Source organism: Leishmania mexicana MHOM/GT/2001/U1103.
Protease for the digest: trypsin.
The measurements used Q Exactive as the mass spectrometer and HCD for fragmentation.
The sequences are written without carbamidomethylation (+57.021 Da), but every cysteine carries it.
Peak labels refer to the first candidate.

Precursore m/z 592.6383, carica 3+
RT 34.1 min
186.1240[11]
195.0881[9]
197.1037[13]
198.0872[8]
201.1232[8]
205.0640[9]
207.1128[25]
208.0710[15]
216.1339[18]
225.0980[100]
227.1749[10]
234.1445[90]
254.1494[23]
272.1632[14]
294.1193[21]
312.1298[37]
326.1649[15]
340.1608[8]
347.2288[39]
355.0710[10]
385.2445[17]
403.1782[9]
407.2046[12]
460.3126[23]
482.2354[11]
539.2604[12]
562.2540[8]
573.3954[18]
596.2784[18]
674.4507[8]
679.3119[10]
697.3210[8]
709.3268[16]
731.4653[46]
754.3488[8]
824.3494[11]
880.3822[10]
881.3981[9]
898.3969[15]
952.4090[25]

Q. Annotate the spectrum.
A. 197.1037 [a2] | 201.1232 [SL internal] | 205.0640 [GM[Oxidation] internal] | 216.1339 [y2-18] | 225.0980 [b2] | 227.1749 [LL internal] | 234.1445 [y2] | 294.1193 [b3-18] | 312.1298 [b3] | 340.1608 [b8-18(2+)] | 347.2288 [y3] | 385.2445 [GTLL internal] | 407.2046 [b4-18] | 460.3126 [y4] | 482.2354 [b5] | 539.2604 [b6] | 573.3954 [y5] | 596.2784 [b7] | 674.4507 [y6] | 679.3119 [b8-18] | 697.3210 [b8] | 731.4653 [y7] | 754.3488 [b9] | 880.3822 [b11-18] | 898.3969 [b11]

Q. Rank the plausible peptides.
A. SHSLGGGTGSGM[Oxidation]GTLLISK
Confidence in the match: confident